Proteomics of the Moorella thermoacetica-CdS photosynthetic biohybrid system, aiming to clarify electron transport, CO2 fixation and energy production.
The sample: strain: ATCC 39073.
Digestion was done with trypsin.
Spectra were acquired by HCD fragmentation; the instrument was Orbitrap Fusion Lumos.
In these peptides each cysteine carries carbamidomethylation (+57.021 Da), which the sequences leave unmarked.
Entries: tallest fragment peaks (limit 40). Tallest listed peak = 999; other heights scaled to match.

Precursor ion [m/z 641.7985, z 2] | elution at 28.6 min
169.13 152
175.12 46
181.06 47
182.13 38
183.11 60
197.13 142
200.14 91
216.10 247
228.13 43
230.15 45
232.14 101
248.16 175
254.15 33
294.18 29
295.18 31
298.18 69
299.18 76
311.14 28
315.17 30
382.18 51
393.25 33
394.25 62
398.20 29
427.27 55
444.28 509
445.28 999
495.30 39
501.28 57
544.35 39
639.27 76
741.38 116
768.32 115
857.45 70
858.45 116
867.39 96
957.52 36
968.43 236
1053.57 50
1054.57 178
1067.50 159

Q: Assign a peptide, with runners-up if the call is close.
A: SQVTVEYEDGR, probability 0.99

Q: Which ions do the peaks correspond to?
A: y1 at 175.12, b2 at 216.10, y2 at 232.14, y5-H2O++ at 311.14, b3 at 315.17, b4-H2O at 398.20, y5 at 639.27, y6 at 768.32, y7 at 867.39, y8 at 968.43, y9 at 1067.50

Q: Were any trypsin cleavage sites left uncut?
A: None present.

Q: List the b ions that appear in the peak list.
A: b2 and b3.

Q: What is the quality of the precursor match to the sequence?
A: Referenced to the computed m/z of 641.7991, the error is -1.0 ppm.

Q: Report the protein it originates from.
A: S-adenosylmethionine synthase (metK, Q2RK28), residues 177 to 187 (other genes whose proteins hold it: 1).